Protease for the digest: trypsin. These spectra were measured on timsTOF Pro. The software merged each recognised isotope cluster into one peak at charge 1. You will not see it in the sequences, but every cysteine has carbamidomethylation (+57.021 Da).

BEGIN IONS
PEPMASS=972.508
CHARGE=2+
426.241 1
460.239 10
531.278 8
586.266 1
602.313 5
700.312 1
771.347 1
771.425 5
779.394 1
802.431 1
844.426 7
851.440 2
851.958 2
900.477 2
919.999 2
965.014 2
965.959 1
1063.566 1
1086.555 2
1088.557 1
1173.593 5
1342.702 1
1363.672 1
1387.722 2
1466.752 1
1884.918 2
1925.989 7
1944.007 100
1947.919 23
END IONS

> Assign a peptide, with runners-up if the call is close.
IETVNK[hydroxyisobutyryl]SWNALAAPSEK
Assignment confidence: probable, 90%

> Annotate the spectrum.
460.239 y4
531.278 y5
602.313 y6
900.477 y9
1086.555 y10
1173.593 y11
1387.722 y12
851.440 y15++
771.425 b6
1342.702 b11
1466.752 b13-H2O
1944.007 precursor